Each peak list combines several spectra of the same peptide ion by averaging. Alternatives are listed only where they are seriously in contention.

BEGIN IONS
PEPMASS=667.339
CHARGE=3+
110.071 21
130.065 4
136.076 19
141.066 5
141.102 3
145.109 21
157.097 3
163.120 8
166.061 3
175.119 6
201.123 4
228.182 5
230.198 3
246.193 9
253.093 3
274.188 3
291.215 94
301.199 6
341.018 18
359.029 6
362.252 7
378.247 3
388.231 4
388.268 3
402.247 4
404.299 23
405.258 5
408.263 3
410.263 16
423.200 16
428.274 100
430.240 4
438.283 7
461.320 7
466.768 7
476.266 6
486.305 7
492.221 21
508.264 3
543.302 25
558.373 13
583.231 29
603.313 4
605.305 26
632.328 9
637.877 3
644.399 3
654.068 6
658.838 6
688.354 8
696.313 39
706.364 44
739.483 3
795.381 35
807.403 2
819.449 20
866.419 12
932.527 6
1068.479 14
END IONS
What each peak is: 110.071 [imm. H] | 136.076 [imm. Y] | 145.109 [intact tag] | 253.093 [internal-DH] | 274.188 [y(1)-NH3] | 291.215 [y(1)] | 410.263 [y(2)-H2O] | 423.200 [b(2)] | 428.274 [y(2)] | 466.768 [y(6)²⁺] | 543.302 [y(3)] | 583.231 [b(3)] | 603.313 [y(9)²⁺] | 688.354 [y(4)-H2O] | 696.313 [b(4)] | 706.364 [y(4)] | 795.381 [b(5)] | 819.449 [y(5)] | 866.419 [b(6)] | 932.527 [y(6)] | 1068.479 [b(8)]
Shortlist:
#1 [iTRAQ4plex]-YDC[Carbamidomethyl]IVASDIIYDHK[iTRAQ4plex]	confident, 99%
PTMs: an iTRAQ 4-plex tag on the N-terminus, carbamidomethylation on C3 and an iTRAQ 4-plex tag on K14
Formula: C84[13C]6H138N20[15N]2O27S
Share of listed intensity explained: 67%

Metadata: Sample origin: Plasmodium falciparum. The spectra were recorded with HCD fragmentation.